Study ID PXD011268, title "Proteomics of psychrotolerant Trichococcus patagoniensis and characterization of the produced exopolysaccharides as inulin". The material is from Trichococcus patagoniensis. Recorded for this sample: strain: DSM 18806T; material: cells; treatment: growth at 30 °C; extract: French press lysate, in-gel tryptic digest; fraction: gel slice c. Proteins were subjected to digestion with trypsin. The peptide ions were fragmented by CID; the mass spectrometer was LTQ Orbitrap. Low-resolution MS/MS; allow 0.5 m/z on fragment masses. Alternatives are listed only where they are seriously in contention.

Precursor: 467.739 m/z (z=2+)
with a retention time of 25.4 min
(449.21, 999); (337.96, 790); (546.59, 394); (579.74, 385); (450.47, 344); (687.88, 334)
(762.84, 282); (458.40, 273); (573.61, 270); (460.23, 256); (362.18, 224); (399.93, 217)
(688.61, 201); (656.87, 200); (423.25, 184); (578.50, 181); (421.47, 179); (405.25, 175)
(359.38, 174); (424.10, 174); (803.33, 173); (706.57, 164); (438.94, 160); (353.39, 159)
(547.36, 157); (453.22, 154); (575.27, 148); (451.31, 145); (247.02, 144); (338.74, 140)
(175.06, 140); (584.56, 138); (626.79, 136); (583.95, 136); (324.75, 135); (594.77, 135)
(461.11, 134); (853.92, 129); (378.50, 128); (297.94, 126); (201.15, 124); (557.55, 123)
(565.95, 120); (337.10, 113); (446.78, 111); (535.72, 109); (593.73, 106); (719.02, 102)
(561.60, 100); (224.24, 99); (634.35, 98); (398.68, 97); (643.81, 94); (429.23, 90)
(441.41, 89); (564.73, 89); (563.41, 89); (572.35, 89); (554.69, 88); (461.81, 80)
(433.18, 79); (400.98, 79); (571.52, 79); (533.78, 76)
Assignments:
m/z 175.06: y1 +R
m/z 359.38: y3 +AL
m/z 460.23: y4 +T
m/z 573.61: y5 +L
m/z 688.61: y6 +D
m/z 803.33: y7 +D
m/z 247.02: b2 +MD
m/z 362.18: b3 +D
Best match: MDDLTALR, highly likely, 90%
Mods: none
Theoretical neutral mass: 933.4590 Da
Explained intensity: 14%
From protein: UDP-N-acetylenolpyruvoylglucosamine reductase (murB, A0A2T5IMT9)
Species: Trichococcus patagoniensis